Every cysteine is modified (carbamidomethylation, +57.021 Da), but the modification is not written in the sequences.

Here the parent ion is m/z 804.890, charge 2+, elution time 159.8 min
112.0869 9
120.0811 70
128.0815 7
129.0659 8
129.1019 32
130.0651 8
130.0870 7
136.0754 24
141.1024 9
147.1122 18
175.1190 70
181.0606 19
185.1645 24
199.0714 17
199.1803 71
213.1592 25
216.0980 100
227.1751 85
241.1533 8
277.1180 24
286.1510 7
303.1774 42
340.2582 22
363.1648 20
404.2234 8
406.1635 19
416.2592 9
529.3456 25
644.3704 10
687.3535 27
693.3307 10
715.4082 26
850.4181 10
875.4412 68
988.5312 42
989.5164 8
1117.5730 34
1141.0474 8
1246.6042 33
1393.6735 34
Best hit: SQFEELCADLLQR
ID confidence: firm
Mods: only the fixed ones
Formula: C68H109N19O24S
Monoisotopic mass: 1607.7614 Da
Intensity explained: 74%
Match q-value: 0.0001
Stretches of unproven order: S1-Q2
Labelled peaks:
  112.09 imm R-NH3
  120.08 imm F
  175.12 y1
  199.07 b2-NH3
  199.18 LL-CO internal
  216.10 b2
  227.18 LL internal
  277.12 FE internal
  286.15 y2-NH3
  303.18 y2
  363.16 b3
  406.16 FEE internal
  416.26 y3
  529.35 y4
  644.37 y5
  715.41 y6
  875.44 y7
  988.53 y8
  1117.57 y9
  1246.60 y10
  1393.67 y11

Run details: The sample was taken from Taeniopygia guttata. The sample: run type: fraction series; extract: RIPA buffer protein extract, SDS-PAGE in-gel tryptic digest. Enzyme: trypsin. Instrument used: Q Exactive. Fragmentation used: HCD.